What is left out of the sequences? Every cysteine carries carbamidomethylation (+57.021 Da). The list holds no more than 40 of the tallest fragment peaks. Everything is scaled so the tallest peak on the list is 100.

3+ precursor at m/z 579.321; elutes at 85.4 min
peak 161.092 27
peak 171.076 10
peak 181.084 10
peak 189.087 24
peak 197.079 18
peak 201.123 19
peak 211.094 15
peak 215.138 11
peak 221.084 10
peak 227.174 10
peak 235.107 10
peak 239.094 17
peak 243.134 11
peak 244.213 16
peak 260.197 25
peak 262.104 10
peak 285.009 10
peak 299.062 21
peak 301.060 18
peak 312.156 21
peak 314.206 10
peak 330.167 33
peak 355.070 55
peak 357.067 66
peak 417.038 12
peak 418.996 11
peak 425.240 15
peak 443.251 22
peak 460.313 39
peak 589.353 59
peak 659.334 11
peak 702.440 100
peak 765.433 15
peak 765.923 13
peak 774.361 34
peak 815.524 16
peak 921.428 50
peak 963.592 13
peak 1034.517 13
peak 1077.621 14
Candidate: STQDKVDFIIESLIK
Est. probability: 99%
Could also be: none
Formula: C78H130N18O26 | Explained intensity: 64% | Bonds covered: 8 of 14 | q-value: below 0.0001 | Protein's organism: Entamoeba histolytica
What each peak is: 161.092 a2, 171.076 b2-H2O, 189.087 b2, 201.123 internal SL, 215.138 internal IE-CO, 227.174 internal II, 243.134 internal IE, 260.197 y2, 312.156 internal IES-H2O, 314.206 internal SLI, 330.167 internal IES, 443.251 internal IIES, 460.313 y4, 589.353 y5, 659.334 b6, 702.440 y6, 765.433 y13-H2O²⁺, 765.923 y13-NH3²⁺, 774.361 b7, 815.524 y7, 921.428 b8, 1034.517 b9, 1077.621 y9

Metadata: The sample under study is from Entamoeba histolytica HM-1:IMSS. Sample details: strain: HM-1:IMSS; material: trophozoites; genotype: HA-EhRacM overexpression; treatment: DSP crosslinking; medium: BIS medium; extract: anti-HA co-immunoprecipitation eluate. Cleaved with trypsin. Instrument | Orbitrap Fusion Lumos.